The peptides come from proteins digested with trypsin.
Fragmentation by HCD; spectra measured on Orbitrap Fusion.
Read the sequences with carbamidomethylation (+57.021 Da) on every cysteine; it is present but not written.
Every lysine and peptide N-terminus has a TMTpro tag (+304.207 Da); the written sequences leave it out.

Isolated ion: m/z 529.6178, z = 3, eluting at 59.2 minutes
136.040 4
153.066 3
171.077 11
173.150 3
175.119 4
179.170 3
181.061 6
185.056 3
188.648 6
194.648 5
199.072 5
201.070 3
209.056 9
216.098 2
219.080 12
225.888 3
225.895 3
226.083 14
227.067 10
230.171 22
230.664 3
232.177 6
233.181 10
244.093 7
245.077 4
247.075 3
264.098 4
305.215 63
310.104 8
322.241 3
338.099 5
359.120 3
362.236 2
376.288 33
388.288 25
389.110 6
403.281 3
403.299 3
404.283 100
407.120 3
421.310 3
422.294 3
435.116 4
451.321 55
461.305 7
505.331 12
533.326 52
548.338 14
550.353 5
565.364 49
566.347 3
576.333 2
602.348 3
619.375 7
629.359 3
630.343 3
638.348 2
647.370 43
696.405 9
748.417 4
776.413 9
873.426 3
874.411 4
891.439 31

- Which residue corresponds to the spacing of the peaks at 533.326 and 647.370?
  A gap of 114.044 fits asparagine (N), residue mass 114.043.

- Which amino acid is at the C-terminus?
  Residue: lysine (K).

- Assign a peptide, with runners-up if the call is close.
  1. VENEDMNK, 0.99

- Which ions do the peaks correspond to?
  internal EN-CO: 216.098
internal DM-CO: 219.080
internal EN-H2O: 226.083
internal ED-H2O: 227.067
internal EN: 244.093
internal ED: 245.077
internal DM: 247.075
intact tag: 305.215
internal NED: 359.120
a1: 376.288
b1: 404.283
y1: 451.321
a2: 505.331
b2: 533.326
y2-NH3: 548.338
y2: 565.364
a3: 619.375
b3-H2O: 629.359
b3-NH3: 630.343
b3: 647.370
y3: 696.405
a4: 748.417
b4: 776.413
b5-H2O: 873.426
b5-NH3: 874.411
b5: 891.439